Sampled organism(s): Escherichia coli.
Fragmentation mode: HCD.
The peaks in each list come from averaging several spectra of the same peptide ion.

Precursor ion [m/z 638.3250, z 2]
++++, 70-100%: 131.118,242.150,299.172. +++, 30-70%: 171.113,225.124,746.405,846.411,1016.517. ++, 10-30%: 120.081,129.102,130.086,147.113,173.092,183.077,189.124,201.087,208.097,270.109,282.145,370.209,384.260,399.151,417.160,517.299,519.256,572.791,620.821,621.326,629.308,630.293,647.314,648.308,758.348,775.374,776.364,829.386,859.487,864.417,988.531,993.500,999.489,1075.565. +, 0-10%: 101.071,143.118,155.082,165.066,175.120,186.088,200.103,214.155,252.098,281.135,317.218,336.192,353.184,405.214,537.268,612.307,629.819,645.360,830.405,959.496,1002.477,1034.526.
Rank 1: [+42.0106]-ASSELTQAEAVK (99%)
Molecular formula: C53H90N14O22 | Calculated mass: 1274.6354 Da | Cleavages seen: 8 of 11 | Stretches of unproven order: A1-S2, A8-E9, A10-V11
Fragment ions: {"147.113": "y1", "317.218": "y3", "517.299": "y5", "645.360": "y6", "746.405": "y7", "859.487": "y8", "988.531": "y9", "1075.565": "y10", "201.087": "b2", "417.160": "b4", "129.102": "y1-H2O", "130.086": "y1-NH3", "572.791": "y11-H2O 2+", "183.077": "b2-H2O", "270.109": "b3-H2O", "399.151": "b4-H2O", "173.092": "a2", "101.071": "imm(Q)"}